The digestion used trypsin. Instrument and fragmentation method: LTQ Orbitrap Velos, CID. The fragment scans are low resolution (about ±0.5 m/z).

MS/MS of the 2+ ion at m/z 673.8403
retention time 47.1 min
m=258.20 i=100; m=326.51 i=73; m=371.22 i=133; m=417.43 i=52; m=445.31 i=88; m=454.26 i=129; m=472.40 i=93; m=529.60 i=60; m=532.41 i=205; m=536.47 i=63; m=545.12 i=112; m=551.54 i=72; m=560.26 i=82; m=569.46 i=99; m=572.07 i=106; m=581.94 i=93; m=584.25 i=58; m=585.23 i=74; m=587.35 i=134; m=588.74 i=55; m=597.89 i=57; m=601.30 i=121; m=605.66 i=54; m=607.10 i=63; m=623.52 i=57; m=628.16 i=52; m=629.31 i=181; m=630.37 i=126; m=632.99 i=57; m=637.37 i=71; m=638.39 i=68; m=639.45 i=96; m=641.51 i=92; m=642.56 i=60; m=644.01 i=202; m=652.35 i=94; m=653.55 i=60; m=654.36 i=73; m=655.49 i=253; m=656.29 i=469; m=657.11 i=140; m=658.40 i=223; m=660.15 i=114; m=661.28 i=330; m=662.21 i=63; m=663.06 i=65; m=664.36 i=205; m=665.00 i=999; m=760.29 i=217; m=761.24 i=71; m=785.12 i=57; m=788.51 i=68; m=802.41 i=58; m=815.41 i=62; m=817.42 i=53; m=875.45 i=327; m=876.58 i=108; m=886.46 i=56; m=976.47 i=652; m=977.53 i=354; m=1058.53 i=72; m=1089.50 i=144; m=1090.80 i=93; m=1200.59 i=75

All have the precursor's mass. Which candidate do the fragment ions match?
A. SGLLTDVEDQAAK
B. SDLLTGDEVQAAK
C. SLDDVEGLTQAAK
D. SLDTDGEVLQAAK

A: SGLLTDVEDQAAK. The counts of b and y ions that match are 16 for A, 7 for B, 5 for C and 8 for D.

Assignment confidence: 99%
Assignments:
- 532.41: y5
- 661.28: y6 +E
- 760.29: y7 +V
- 875.45: y8 +D
- 976.47: y9 +T
- 1089.50: y10 +L
- 258.20: b3 +SGL
- 371.22: b4 +L
- 472.40: b5 +T
- 587.35: b6 +D
- 815.41: b8 +VE
- 1058.53: b10 +DQ
- 1200.59: b12 +AA
- 454.26: b5-H2O
- 658.40: a7
- 665.00: precursor-H2O 2+
- 662.21: y6 isotope
- 761.24: y7 isotope
- 876.58: y8 isotope
- 977.53: y9 isotope